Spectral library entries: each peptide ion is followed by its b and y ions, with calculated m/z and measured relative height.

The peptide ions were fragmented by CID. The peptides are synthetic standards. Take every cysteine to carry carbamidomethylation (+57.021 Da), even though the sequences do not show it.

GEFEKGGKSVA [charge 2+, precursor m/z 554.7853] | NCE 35
187.071 18 b(2)
189.123 4 y(2)
231.140 1 y(5)++
276.155 2 y(3)
296.142 1 b(5)++
324.653 1 b(6)++
334.140 13 b(3)
353.164 1 b(7)++
388.219 2 y(8)++
404.250 2 y(4)
417.211 39 b(8)++
460.727 12 b(9)++
461.753 100 y(9)++
463.182 19 b(4)
510.261 54 b(10)++
518.293 38 y(6)
526.275 2 y(10)++
591.277 5 b(5)
646.388 32 y(7)
648.299 7 b(6)
705.320 7 b(7)
775.431 15 y(8)
833.415 64 b(8)
920.447 5 b(9)
922.499 12 y(9)
1019.516 1 b(10)

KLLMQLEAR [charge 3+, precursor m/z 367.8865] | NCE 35
123.582 1 y(2)++
175.119 8 y(1)
188.103 3 y(3)++
242.186 7 b(2)
243.659 9 b(4)++
244.645 23 y(4)++
246.156 33 y(2)
307.688 93 b(5)++
308.674 22 y(5)++
355.270 56 b(3)
374.195 7 y(6)++
375.199 81 y(3)
428.752 16 b(7)++
430.737 25 y(7)++
464.270 6 b(8)++
486.311 53 b(4)
487.279 19 y(8)++
488.283 100 y(4)
614.369 45 b(5)
616.341 7 y(5)
727.453 4 b(6)

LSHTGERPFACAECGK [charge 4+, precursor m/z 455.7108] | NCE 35
147.113 9 y(1)
201.123 15 b(2)
204.134 2 y(2)
220.119 3 b(4)++
247.107 7 y(4)++
261.137 5 b(7)+++
282.626 9 y(5)++
313.151 2 b(6)++
338.182 3 b(3)
362.641 25 y(6)++
364.165 27 y(3)
366.189 17 b(10)+++
391.201 21 b(7)++
398.160 30 y(7)++
419.533 48 b(11)+++
439.230 50 b(4)
439.728 50 b(8)++
442.197 21 y(11)+++
461.204 2 y(12)+++
486.226 8 b(13)+++
493.208 56 y(4)
494.887 17 y(13)+++
496.251 7 b(5)
513.262 23 b(9)++
520.220 10 y(9)++
539.570 14 b(14)+++
540.573 17 y(14)+++
548.780 100 b(10)++
564.245 77 y(5)
569.584 47 y(15)+++
598.271 3 y(10)++
625.294 11 b(6)
628.796 70 b(11)++
664.314 24 b(12)++
691.303 8 y(12)++
724.275 13 y(6)
728.836 4 b(13)++
781.395 11 b(7)
795.312 2 y(7)
808.851 1 b(14)++
810.356 4 y(14)++

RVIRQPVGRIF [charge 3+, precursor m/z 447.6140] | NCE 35
166.086 16 y(1)
185.134 1 b(3)++
218.139 7 y(3)++
256.177 7 b(2)
263.185 100 b(4)++
279.170 5 y(2)
296.184 5 y(5)++
327.214 51 b(5)++
344.711 24 y(6)++
369.261 31 b(3)
375.740 3 b(6)++
408.740 3 y(7)++
425.275 26 b(7)++
435.271 5 y(3)
453.785 9 b(8)++
486.791 4 y(8)++
492.293 79 y(4)
525.362 28 b(4)
531.836 7 b(9)++
543.333 33 y(9)++
588.378 3 b(10)++
591.361 24 y(5)
592.867 46 y(10)++
653.421 2 b(5)
688.414 88 y(6)
750.473 1 b(6)
816.473 17 y(7)
849.542 1 b(7)
906.563 1 b(8)
972.574 1 y(8)

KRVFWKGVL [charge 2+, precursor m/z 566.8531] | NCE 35
231.170 1 y(2)
266.174 1 b(4)++
285.203 4 b(2)
288.192 1 y(3)
301.687 1 y(5)++
359.213 1 b(5)++
375.221 1 y(6)++
384.272 1 b(3)
416.287 5 y(4)
423.261 40 b(6)++
451.772 14 b(7)++
501.306 100 b(8)++
502.806 6 y(8)++
531.340 6 b(4)
602.366 2 y(5)
717.419 15 b(5)
749.434 1 y(6)
845.514 19 b(6)
848.503 3 y(7)
902.536 3 b(7)
1001.604 1 b(8)
1004.604 1 y(8)

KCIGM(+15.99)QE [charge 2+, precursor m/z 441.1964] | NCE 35
148.060 11 y(1)
230.123 4 b(4)++
276.119 21 y(2)
289.133 8 b(2)
303.641 6 b(5)++
367.670 24 b(6)++
402.217 80 b(3)
423.154 100 y(3)
459.238 13 b(4)
480.176 49 y(4)
593.260 18 y(5)
606.274 34 b(5)
734.332 36 b(6)
753.291 2 y(6)

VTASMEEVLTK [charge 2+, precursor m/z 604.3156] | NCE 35
201.123 12 b(2)
248.160 14 y(2)
272.160 3 b(3)
295.181 2 y(5)++
359.193 8 b(4)
361.245 14 y(3)
425.223 3 y(7)++
460.313 14 y(4)
468.739 2 y(8)++
490.233 17 b(5)
504.258 16 y(9)++
554.781 15 y(10)++
589.356 23 y(5)
619.276 5 b(6)
718.398 42 y(6)
748.318 4 b(7)
847.387 11 b(8)
849.439 24 y(7)
936.471 43 y(8)
960.471 21 b(9)
1007.508 100 y(9)
1061.518 9 b(10)
1108.555 10 y(10)

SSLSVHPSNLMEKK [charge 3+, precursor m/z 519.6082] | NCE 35
147.113 1 y(1)
175.071 10 b(2)
202.629 1 y(3)++
268.149 1 y(4)++
275.208 5 y(2)
288.155 2 b(3)
306.161 1 b(6)++
324.691 1 y(5)++
354.687 1 b(7)++
375.187 3 b(4)
404.250 1 y(3)
455.225 3 b(9)++
474.256 15 b(5)
511.767 4 b(10)++
535.291 3 y(4)
542.284 10 y(9)++
577.287 1 b(11)++
591.819 14 y(10)++
611.315 3 b(6)
635.335 65 y(11)++
641.808 5 b(12)++
648.375 2 y(5)
691.877 100 y(12)++
705.856 2 b(13)++
708.367 1 b(7)
735.393 16 y(13)++
762.418 1 y(6)
795.400 1 b(8)
849.450 1 y(7)
909.442 1 b(9)
946.503 4 y(8)
1022.527 1 b(10)
1083.562 1 y(9)
1153.567 1 b(11)
1269.662 1 y(11)
1282.610 1 b(12)

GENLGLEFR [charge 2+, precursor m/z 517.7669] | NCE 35
175.119 3 y(1)
187.071 6 b(2)
301.114 17 b(3)
311.171 1 y(5)++
322.187 23 y(2)
367.713 1 y(6)++
414.198 41 b(4)
424.735 27 y(7)++
451.230 40 y(3)
471.220 9 b(5)
489.256 1 y(8)++
564.314 22 y(4)
584.304 18 b(6)
621.336 100 y(5)
713.346 9 b(7)
734.420 15 y(6)
848.462 21 y(7)
860.415 3 b(8)
977.505 1 y(8)

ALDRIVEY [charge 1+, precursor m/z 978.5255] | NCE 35
300.155 1 b(3)
311.124 1 y(2)
410.192 1 y(3)
456.257 18 b(4)
523.276 1 y(4)
569.341 8 b(5)
668.409 15 b(6)
679.377 85 y(5)
794.404 5 y(6)
797.452 100 b(7)
907.488 2 y(7)